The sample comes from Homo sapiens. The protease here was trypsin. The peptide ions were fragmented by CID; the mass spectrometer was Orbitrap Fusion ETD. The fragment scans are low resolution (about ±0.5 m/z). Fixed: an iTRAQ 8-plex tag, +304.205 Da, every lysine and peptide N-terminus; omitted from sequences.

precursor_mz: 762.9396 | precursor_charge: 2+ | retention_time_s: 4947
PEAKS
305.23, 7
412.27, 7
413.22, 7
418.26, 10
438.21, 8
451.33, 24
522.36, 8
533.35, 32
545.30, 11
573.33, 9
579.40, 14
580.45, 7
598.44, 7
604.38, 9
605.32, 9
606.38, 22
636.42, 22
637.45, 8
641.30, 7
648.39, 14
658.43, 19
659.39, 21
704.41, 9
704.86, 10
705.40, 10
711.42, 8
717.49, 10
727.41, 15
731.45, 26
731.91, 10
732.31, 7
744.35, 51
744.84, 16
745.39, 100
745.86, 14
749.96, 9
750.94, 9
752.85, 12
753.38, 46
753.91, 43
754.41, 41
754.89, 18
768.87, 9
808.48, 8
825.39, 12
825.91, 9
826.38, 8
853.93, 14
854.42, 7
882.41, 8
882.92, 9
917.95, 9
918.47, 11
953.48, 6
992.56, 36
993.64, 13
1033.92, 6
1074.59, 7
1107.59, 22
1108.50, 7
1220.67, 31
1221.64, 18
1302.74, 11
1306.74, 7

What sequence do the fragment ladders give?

The precursor is at m/z 762.9396, its charge is 2+, and its neutral mass is 1523.865 Da.

y series, C-terminal residue first, counted from water plus a proton (19.018):
y1 451.33: +432.31 = K(+304.21)
y ion 808.48: +357.15 = an unassigned stretch
y ion 992.56: +184.08 = a gap, perhaps A + L/I, or P + S
y ion 1107.59: +115.03 = D
Interval from the last y ion to the full peptide (MH+): 417.28 = L/I with the terminal +304.21

The b series goes from the N-terminus, and its starting value is a proton (1.007):
b1 418.26: +417.25 = L/I with the terminal +304.21
b2 533.35: +115.09 = D
b3 604.38: +71.03 = A
b4 717.49: +113.11 = L/I
b ion 1074.59: +357.10 = an unassigned stretch
The last b ion falls 432.27 short of MH+ minus water, which corresponds to K(+304.21)

From these steps alone: LDAL<357.10>K. Leu and Ile weigh the same, so both are written L.

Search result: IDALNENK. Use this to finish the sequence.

The gap of 357.10 is NEN, calculated 357.128.
Total: 1523.877 Da calculated, 1523.865 Da from the precursor.

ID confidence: 95%
Fragment matches: 451.33: y1; 808.48: y4; 992.56: y6; 1107.59: y7; 418.26: b1; 533.35: b2; 604.38: b3; 717.49: b4; 1074.59: b7; 753.91: prec-H2O 2+; 993.64: y6 isotope; 1108.50: y7 isotope